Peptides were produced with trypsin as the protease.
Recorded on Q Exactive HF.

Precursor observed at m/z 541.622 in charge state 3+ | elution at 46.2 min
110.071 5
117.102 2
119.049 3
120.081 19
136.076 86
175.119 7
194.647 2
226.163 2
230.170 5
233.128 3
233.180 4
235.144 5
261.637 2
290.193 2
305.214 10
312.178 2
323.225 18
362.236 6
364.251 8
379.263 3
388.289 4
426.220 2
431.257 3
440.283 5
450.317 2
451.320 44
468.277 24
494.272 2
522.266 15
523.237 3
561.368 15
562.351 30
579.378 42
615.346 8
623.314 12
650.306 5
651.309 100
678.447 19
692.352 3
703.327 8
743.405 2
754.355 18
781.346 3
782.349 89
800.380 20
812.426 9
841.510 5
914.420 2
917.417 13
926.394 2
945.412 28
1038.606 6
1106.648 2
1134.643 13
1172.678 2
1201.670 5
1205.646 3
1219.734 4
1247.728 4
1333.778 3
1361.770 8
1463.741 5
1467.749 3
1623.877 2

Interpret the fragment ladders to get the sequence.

In neutral form, the 3+ precursor at m/z 541.622 has a mass of 1621.844 Da.

y-ion series, C-terminus onward, starting at 19.018 (water plus a proton):
y1 451.320: +432.302 = K(+304.21)
y2 579.378: +128.058 = Q
y3 678.447: +99.069 = V
y4 841.510: +163.063 = Y
Mass difference, last y ion to MH+: 781.34 = unidentified residues

In the b series, reading runs from the N-terminus and begins at a proton (1.007):
b1 362.236: +361.229 = G with the terminal +304.21
b2 522.266: +160.030 = C(+57.02)
b3 651.309: +129.043 = E
b4 782.349: +131.040 = M
b5 945.412: +163.063 = Y
Last b -> MH+ - H2O (whole peptide): 659.43 = unidentified residues

Result: (+304.21)-GC(+57.02)EMYVQK(+304.21), 1621.845 Da (calculated).

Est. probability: 0.99
Interpreted peaks: imm. Y = 136.076, y1²⁺ = 226.163, y2²⁺ = 290.193, cleaved tag = 305.214, b1 = 362.236, y1 = 451.320, a2 = 494.272, b2 = 522.266, y2-H2O = 561.368, y2-NH3 = 562.351, y2 = 579.378, a3 = 623.314, b3 = 651.309, y3 = 678.447, a4 = 754.355, b4 = 782.349, y4 = 841.510, a5 = 917.417, b5 = 945.412